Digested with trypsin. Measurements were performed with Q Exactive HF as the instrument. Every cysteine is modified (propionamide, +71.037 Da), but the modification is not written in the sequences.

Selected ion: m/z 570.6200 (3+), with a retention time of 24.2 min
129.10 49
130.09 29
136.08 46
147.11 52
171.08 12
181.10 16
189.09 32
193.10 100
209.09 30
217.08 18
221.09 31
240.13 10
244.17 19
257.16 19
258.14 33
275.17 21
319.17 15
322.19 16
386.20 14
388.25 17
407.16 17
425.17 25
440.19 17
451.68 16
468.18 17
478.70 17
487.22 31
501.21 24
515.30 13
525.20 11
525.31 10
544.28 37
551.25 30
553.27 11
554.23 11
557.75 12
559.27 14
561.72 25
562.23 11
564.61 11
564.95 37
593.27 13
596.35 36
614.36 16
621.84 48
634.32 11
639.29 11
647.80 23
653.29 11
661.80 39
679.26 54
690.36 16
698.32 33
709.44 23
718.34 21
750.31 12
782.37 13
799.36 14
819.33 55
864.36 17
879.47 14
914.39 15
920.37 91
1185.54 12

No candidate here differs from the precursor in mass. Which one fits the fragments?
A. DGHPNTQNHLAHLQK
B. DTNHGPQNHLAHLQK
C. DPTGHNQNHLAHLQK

Answer: B, DTNHGPQNHLAHLQK.

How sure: 99%
Fragment assignments: {"147.11": "y(1)", "275.17": "y(2)", "388.25": "y(3)", "525.31": "y(4)", "596.35": "y(5)", "709.44": "y(6)", "621.84": "y(11)²⁺", "690.36": "y(12)²⁺", "217.08": "b(2)", "468.18": "b(4)", "525.20": "b(5)", "750.31": "b(7)", "864.36": "b(8)", "501.21": "b(9)²⁺", "557.75": "b(10)²⁺", "1185.54": "b(11)", "593.27": "b(11)²⁺", "661.80": "b(12)²⁺", "718.34": "b(13)²⁺", "782.37": "b(14)²⁺", "129.10": "y(1)-H2O", "130.09": "y(1)-NH3", "257.16": "y(2)-H2O", "258.14": "y(2)-NH3", "653.29": "b(12)-NH3²⁺", "189.09": "a(2)", "440.19": "a(4)", "564.61": "precursor-H2O³⁺", "564.95": "precursor-NH3³⁺", "322.19": "internal HLA"}